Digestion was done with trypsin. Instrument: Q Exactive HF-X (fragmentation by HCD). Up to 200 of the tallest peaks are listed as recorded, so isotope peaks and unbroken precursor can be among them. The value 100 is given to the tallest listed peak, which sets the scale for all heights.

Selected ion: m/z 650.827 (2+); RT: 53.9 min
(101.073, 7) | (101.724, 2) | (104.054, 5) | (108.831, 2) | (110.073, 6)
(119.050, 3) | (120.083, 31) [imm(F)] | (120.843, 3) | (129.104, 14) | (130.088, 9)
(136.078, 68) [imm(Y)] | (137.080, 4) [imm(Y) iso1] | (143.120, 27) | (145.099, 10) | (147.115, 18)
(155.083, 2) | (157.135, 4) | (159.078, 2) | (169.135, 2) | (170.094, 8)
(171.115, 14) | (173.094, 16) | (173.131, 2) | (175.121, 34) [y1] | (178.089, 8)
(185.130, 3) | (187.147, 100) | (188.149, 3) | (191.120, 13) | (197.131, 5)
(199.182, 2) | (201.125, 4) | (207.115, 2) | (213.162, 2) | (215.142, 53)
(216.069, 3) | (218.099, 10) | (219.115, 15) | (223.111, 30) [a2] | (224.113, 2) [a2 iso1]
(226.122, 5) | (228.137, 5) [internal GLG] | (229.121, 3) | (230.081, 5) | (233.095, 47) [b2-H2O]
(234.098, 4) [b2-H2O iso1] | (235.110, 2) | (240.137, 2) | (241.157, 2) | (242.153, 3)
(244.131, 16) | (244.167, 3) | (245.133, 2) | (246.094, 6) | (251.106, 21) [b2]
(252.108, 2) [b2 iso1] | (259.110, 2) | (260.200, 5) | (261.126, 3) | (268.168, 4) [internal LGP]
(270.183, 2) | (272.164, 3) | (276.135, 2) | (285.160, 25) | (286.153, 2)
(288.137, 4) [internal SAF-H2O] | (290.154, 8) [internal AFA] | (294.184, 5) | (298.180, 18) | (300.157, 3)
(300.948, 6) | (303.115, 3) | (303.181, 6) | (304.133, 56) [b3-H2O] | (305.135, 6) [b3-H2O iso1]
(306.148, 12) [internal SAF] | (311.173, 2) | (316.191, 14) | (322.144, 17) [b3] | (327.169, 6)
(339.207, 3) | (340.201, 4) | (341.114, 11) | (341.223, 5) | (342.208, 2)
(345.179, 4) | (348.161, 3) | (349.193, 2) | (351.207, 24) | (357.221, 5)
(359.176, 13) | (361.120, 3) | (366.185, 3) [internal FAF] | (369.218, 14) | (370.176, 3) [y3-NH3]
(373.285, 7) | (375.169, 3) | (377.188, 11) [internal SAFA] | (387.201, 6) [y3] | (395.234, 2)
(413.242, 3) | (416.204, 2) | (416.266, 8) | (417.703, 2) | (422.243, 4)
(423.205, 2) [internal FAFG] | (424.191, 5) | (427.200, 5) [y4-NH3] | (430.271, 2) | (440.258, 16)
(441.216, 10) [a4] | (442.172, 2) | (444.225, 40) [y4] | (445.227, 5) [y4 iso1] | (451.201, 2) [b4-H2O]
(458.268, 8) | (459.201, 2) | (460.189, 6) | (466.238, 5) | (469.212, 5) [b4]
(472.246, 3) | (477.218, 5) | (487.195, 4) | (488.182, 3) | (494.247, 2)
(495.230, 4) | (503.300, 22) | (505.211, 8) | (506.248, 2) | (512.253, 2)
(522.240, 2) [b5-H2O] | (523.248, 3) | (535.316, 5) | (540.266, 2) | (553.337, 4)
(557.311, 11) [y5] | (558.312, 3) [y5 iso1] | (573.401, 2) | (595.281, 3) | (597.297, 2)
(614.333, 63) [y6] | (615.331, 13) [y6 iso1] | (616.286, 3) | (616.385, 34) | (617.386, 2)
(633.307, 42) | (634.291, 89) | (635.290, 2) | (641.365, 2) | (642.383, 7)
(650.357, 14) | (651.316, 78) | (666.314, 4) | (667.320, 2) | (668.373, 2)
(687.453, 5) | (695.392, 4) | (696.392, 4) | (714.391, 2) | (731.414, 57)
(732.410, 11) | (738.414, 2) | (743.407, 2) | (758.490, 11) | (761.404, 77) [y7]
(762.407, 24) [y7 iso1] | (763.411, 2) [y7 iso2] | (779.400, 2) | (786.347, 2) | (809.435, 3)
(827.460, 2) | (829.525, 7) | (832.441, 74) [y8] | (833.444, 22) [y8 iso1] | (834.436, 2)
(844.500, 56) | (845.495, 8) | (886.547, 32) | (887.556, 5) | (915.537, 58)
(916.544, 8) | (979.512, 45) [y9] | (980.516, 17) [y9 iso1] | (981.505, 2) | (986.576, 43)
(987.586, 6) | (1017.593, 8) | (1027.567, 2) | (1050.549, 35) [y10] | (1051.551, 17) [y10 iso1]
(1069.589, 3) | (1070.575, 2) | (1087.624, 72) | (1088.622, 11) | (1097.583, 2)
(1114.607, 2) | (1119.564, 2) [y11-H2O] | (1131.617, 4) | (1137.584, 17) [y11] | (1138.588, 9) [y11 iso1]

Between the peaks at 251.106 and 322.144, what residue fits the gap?
The spacing of 71.038 matches alanine (A), whose residue mass is 71.037.

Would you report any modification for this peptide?
No, none.

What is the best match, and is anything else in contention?
#1 YSAFAFGLGPDR (prob. 0.99)
Probably co-isolated: GINMGAANSILIK (2+, m/z 651.37): y1 147.115, b2 171.115, y2 260.200, b3 285.160, y3 373.285, b4 416.204, y5 573.401, y6 687.453, y7 758.490, y8 829.525, y9 886.547, y10 1017.593